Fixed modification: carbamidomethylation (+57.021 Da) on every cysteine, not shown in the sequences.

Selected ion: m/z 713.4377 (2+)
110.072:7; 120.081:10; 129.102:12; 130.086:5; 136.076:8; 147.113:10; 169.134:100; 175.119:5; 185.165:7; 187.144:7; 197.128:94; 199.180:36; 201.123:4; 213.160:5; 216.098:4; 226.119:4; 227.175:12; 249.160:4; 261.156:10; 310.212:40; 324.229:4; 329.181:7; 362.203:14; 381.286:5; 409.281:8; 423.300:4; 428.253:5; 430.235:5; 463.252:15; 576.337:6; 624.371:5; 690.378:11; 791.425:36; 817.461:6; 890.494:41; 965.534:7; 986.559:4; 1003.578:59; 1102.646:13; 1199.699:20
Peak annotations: 147.113 y1 | 261.156 y2 | 362.203 y3 | 463.252 y4 | 576.337 y5 | 690.378 y6 | 791.425 y7 | 890.494 y8 | 1003.578 y9 | 1102.646 y10 | 1199.699 y11 | 227.175 b2 | 324.229 b3 | 423.300 b4 | 129.102 y1-H2O | 130.086 y1-NH3 | 986.559 y9-NH3 | 199.180 a2 | 169.134 PV-CO internal | 185.165 VI-CO internal | 197.128 PV internal | 201.123 VT internal | 213.160 VI internal | 216.098 TN internal | 310.212 LPV internal | 329.181 TNL internal | 409.281 PVIV internal | 428.253 IVTN internal | 624.371 PVIVTN internal
Proposed peptide: LLPVIVTNLTTNK - very strong
Modifications: none
Chemical formula: C65H116N16O19
Calculated mass: 1424.8603 Da
Error: +0.4 ppm
Bonds covered: 11 of 12
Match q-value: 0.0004
Stretches of unproven order: none

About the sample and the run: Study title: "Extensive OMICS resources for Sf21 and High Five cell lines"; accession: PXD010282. Organisms in this study: Spodoptera frugiperda and Trichoplusia ni. Enzyme used for proteolysis: trypsin. The peak lists were processed by MaxQuant, which moves fragments of known charge to their 1+ m/z.